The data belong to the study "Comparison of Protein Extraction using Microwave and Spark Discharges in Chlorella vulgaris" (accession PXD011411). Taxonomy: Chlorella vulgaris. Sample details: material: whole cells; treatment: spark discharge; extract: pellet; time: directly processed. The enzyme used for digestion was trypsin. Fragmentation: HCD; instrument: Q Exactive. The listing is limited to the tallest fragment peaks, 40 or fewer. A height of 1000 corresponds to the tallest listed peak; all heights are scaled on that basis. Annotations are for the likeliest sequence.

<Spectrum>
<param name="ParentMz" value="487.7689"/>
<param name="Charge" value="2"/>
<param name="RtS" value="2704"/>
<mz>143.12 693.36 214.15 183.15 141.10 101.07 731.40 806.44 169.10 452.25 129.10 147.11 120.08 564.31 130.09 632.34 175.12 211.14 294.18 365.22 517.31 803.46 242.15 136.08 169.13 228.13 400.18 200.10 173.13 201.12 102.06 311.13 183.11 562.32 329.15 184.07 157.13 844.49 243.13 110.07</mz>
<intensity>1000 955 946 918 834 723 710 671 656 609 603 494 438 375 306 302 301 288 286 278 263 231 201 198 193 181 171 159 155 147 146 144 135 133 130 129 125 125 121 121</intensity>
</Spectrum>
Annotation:
101.07	immonium Q
102.06	immonium E
120.08	immonium F
129.10	y_1-H2O
130.09	y_1-NH3
141.10	a_2
147.11	y_1
169.10	b_2
294.18	y_2
311.13	internal EAQ-H2O
329.15	internal EAQ
365.22	y_3
400.18	internal EAQA
452.25	y_8^2+
564.31	y_5
693.36	y_6
806.44	y_7
Proposed peptide: APIEAQAFK [99%]
Molecular formula: C45H71N11O13; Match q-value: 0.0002; From protein: Uncharacterized protein (D9Q98_003367, A0A9D4TSR0); Protein positions: 2-10; Organism: Chlorella vulgaris; Neutral mass: 973.523 Da